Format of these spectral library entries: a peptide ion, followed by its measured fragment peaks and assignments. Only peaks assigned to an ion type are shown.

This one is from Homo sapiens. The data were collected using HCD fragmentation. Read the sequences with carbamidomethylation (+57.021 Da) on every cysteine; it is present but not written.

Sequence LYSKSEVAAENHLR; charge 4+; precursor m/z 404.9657
    (1125.56, 8) = y10
    (909.49, 13) = y8
    (810.42, 56) = y7
    (793.40, 6) = y7-17
    (739.38, 41) = y6
    (722.36, 7) = y6-17
    (668.35, 33) = y5
    (651.32, 6) = y5-17
    (563.29, 10) = y10(2+)
    (539.31, 28) = y4
    (522.28, 5) = y4-17
    (455.25, 6) = y8(2+)
    (447.57, 4) = y12(3+)
    (425.26, 16) = y3
    (418.56, 4) = y11(3+)
    (370.20, 14) = y6(2+)
    (334.68, 7) = y5(2+)
    (325.67, 4) = y5-18(2+)
    (316.15, 15) = internal SEV
    (288.20, 20) = y2
    (270.16, 10) = y4(2+)
    (251.15, 4) = internal HL
    (249.16, 25) = a2
    (217.08, 34) = internal SE
    (216.13, 24) = internal SK
    (213.13, 10) = y3(2+)
    (198.12, 7) = internal SK-18
    (189.09, 13) = internal SE-28
    (175.12, 32) = y1
    (171.11, 9) = internal VA
    (158.09, 4) = y1-17
    (143.12, 6) = internal VA-28
    (143.08, 4) = internal AA
    (136.08, 100) = immonium Y
Confidence: near certain

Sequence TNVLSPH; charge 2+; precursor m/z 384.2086
    (649.34, 4) = y6-17
    (552.32, 36) = y5
    (453.25, 28) = y4
    (435.24, 6) = y4-18
    (340.16, 39) = y3
    (322.16, 4) = y3-18
    (315.17, 4) = b3
    (298.14, 5) = b3-17
    (253.13, 100) = y2
    (235.12, 33) = y2-18
    (216.10, 84) = b2
    (199.07, 6) = b2-17
    (198.09, 3) = b2-18
    (188.10, 5) = a2
    (185.09, 3) = internal SP
    (156.08, 81) = y1
    (110.07, 20) = immonium H
Confidence: near certain

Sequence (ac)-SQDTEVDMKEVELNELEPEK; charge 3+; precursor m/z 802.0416
    (1456.76, 5) = y12
    (1433.61, 6) = b12
    (1328.66, 14) = y11
    (1304.57, 6) = b11
    (1205.50, 15) = b10
    (1199.62, 14) = y10
    (1100.55, 23) = y9
    (1074.52, 7) = y18(2+) isotope
    (1074.01, 4) = y18(2+)
    (971.51, 20) = y8
    (858.42, 27) = y7
    (744.37, 12) = y6
    (702.29, 7) = b6
    (615.34, 14) = y5
    (603.23, 7) = b5
    (502.25, 17) = y4
    (484.24, 16) = y4-18
    (474.18, 13) = b4
    (456.17, 17) = b4-18
    (445.19, 5) = internal DTEV
    (373.21, 100) = y3
    (373.14, 14) = b3
    (357.18, 7) = internal ELN
    (355.20, 6) = y3-18
    (355.12, 5) = b3-18
    (276.16, 7) = y2
    (260.14, 5) = internal MK
    (258.15, 8) = y2-18
    (258.11, 9) = b2
    (244.09, 24) = internal QD
    (240.10, 38) = b2-18
    (231.10, 5) = internal TE
    (229.12, 6) = internal EV
    (228.13, 4) = internal LN
    (227.10, 15) = internal EP
    (216.10, 5) = internal QD-28
    (201.12, 9) = internal EV-28
    (199.11, 7) = internal EP-28
Confidence: near certain

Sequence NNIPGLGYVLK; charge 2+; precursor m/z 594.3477
    (959.60, 5) = y9
    (846.51, 100) = y8
    (749.46, 8) = y7
    (692.44, 2) = y6
    (587.32, 15) = internal PGLGYV
    (579.36, 5) = y5
    (522.33, 2) = y4
    (488.26, 11) = internal PGLGY
    (433.25, 1) = internal LGYV
    (423.76, 9) = y8(2+)
    (359.27, 3) = y3
    (342.18, 31) = b3
    (325.19, 3) = internal NIP
    (325.15, 7) = b3-17
    (324.17, 3) = b3-18
    (320.16, 3) = internal GYV
    (314.19, 4) = a3
    (268.17, 3) = internal IPG
    (260.20, 4) = y2
    (229.10, 99) = b2
    (228.14, 1) = internal NI
    (212.07, 24) = b2-17
    (211.08, 3) = b2-18
    (201.10, 7) = a2
    (200.14, 2) = internal NI-28
    (155.08, 3) = internal PG
    (147.11, 4) = y1
    (136.08, 7) = immonium Y
    (130.09, 2) = y1-17
    (129.10, 5) = y1-18
Confidence: near certain

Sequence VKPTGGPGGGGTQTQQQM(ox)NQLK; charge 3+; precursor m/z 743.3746
    (1195.60, 8) = b14
    (1177.59, 5) = b14-18
    (1134.56, 16) = y9
    (1117.53, 7) = y9-17
    (1094.56, 16) = b13
    (1071.56, 7) = y9-64 isotope
    (1070.55, 6) = y9-64
    (1033.51, 15) = y8
    (1016.48, 11) = y8-17
    (1000.98, 8) = y20(2+)
    (966.50, 13) = b12
    (948.50, 9) = b12-18
    (905.45, 26) = y7
    (888.42, 15) = y7-17
    (865.46, 8) = b11
    (841.45, 11) = y7-64
    (808.43, 4) = b10
    (777.39, 20) = y6
    (760.37, 10) = y6-17
    (713.39, 10) = y6-64
    (649.33, 19) = y5
    (623.30, 5) = y10-17(2+)
    (585.34, 6) = y5-64
    (502.30, 17) = y4
    (390.14, 6) = internal QM(ox)N
    (388.26, 11) = y3
    (371.23, 5) = y3-17
    (326.15, 6) = internal PGGGG
    (313.15, 8) = internal PTGG
    (260.20, 13) = y2
    (257.12, 5) = internal QQ
    (230.11, 13) = internal TQ
    (228.17, 20) = b2
    (212.10, 8) = internal GGP
    (199.11, 5) = internal PT
    (147.11, 20) = y1
    (130.09, 7) = y1-17
    (129.10, 100) = y1-18
Confidence: near certain

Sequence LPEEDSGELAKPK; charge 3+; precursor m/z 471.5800
    (1073.55, 6) = y10
    (944.51, 5) = y9
    (857.36, 7) = b8
    (829.48, 5) = y8
    (742.45, 7) = y7
    (728.31, 3) = b7
    (685.43, 6) = y6
    (653.28, 4) = b6-18
    (650.33, 6) = y12(2+)
    (615.23, 7) = internal PEEDSG
    (592.80, 4) = y11-18(2+)
    (584.26, 7) = b5
    (558.21, 6) = internal PEEDS
    (556.38, 39) = y5
    (443.30, 53) = y4
    (433.89, 4) = y12(3+)
    (425.29, 6) = y4-18
    (372.26, 20) = y3
    (356.15, 25) = internal PEE
    (354.25, 6) = y3-18
    (334.21, 5) = y6-18(2+)
    (313.23, 4) = internal LAK
    (300.16, 5) = internal GEL
    (278.70, 7) = y5(2+)
    (274.10, 6) = internal SGE
    (259.09, 4) = internal EE
    (244.17, 100) = y2
    (243.14, 5) = internal EL
    (241.08, 9) = internal EE-18
    (227.14, 3) = y2-17
    (227.10, 35) = internal PE
    (226.16, 43) = y2-18
    (211.15, 6) = b2
    (200.14, 12) = internal AK
    (199.11, 25) = internal PE-28
    (187.07, 10) = internal GE
    (183.15, 8) = a2
    (147.11, 13) = y1
    (130.09, 7) = y1-17
    (129.10, 64) = y1-18
Confidence: very likely